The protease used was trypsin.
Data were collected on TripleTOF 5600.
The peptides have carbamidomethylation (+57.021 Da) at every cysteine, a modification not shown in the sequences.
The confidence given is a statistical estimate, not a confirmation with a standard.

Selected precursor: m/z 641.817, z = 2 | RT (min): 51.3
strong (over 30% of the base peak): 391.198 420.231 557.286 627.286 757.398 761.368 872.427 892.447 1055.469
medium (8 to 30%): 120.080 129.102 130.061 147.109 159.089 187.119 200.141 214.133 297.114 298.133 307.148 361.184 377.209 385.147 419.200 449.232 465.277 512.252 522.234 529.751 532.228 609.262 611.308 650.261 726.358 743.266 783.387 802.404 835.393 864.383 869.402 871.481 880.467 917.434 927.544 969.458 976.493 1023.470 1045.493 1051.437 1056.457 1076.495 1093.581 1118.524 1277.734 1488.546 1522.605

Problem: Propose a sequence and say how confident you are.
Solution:
  [-17.0265]-QLWDTVHCLK (very high)

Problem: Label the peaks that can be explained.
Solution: 129.102 -> y1-H2O, 159.089 -> W immonium, 420.231 -> y3, 529.751 -> y8++, 557.286 -> y4, 609.262 -> b5-H2O, 627.286 -> b5, 726.358 -> b6, 757.398 -> y6, 872.427 -> y7, 1118.524 -> b9-H2O